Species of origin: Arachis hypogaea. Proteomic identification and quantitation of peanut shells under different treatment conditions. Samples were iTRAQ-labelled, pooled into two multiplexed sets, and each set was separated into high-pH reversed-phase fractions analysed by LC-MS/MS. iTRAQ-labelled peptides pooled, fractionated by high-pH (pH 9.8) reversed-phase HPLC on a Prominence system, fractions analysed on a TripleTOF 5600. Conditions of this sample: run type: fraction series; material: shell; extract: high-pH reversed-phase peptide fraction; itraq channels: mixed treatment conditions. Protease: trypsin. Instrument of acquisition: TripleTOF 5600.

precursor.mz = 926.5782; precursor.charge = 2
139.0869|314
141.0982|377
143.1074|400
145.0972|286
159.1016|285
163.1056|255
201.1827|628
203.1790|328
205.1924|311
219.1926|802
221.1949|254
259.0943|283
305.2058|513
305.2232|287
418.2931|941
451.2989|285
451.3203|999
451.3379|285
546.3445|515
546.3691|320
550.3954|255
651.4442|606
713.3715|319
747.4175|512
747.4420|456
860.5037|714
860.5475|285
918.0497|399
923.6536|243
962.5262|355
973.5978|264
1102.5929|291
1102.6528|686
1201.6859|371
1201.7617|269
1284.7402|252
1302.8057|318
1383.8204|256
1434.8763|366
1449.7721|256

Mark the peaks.
y(1) +K(itraq8) 451.3203
y(2) +V 550.3954
y(3) +T 651.4442
b(1) +(itraq8)-L 418.2931
b(2) +Q 546.3445
b(4) +SN 747.4420
b(5) +L 860.5037
b(6) +L 973.5978
b(7) +E 1102.6528
b(8) +V 1201.6859
y(8)-18 1201.7617
b(9)-18 1284.7402
b(10)-18 1383.8204
p-17^2+ 918.0497

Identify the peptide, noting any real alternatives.
(itraq8)-LQSNLLEVTVK(itraq8) - near certain

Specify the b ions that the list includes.
b1, b2, b4, b5, b6, b7 and b8.

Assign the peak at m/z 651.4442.
The peak at m/z 651.4442 is y(3): the last 3 residues (TVK), charge 1+.

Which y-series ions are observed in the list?
y1, y2 and y3.